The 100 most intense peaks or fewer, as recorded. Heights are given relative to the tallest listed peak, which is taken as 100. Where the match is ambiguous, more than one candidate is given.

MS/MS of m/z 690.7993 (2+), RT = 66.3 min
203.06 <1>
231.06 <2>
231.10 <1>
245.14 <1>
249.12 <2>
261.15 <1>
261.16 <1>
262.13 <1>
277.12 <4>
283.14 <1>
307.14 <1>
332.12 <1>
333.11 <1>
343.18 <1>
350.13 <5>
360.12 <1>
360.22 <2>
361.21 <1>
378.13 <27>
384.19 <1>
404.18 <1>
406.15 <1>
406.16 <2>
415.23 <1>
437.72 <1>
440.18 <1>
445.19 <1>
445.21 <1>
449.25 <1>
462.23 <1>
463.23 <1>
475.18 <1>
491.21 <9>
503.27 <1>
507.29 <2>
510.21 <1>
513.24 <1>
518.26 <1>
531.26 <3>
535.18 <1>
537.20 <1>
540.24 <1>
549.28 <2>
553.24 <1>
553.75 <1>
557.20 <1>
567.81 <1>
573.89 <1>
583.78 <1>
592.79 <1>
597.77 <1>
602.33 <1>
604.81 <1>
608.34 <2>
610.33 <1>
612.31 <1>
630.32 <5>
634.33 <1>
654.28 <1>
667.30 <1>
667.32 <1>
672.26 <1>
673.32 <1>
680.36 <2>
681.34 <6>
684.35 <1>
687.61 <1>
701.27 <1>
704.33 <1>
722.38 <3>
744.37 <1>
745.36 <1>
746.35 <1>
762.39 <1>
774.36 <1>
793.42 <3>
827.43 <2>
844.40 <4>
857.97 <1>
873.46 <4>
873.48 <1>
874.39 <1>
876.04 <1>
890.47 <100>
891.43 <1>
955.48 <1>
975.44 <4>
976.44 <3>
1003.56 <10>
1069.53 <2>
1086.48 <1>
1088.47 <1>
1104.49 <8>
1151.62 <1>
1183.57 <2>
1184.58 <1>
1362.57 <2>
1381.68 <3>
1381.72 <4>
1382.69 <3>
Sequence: FEEMYFNLC(cam)K
Est. probability: 0.90
Modifications: carbamidomethylation on C9 | Molecular formula: C63H89N13O18S2 | Calculated mass: 1379.5890 Da | Matched intensity: 12% | Backbone bonds with an ion: 5 of 9 | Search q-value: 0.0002 | Measured neutral mass: 1379.584 Da | Order not fixed by the main ion series: F1-E2, F6-L8, C9-K10
Peak annotations: y2 (307.14), y5 (681.34), y6 (844.40), y7 (975.44), y8 (1104.49), b2 (277.12), b3 (406.16), b4 (537.20), y8-18 (1086.48), a2 (249.12), y7 13C (976.44)
Probably mixed in: DDFLPANTFVNK [z=2] - b2 (231.06), y2 (261.16), y3 (360.22), b3 (378.13), b4 (491.21), y5 (608.34), y6 (722.38), y7 (793.42), y8 (890.47), y9 (1003.56)

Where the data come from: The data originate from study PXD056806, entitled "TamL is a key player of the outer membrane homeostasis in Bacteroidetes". This one is from Flavobacterium johnsoniae. Recorded for this sample: medium: CYE medium. Digestion of the proteins employed trypsin. Source instrument: timsTOF Pro.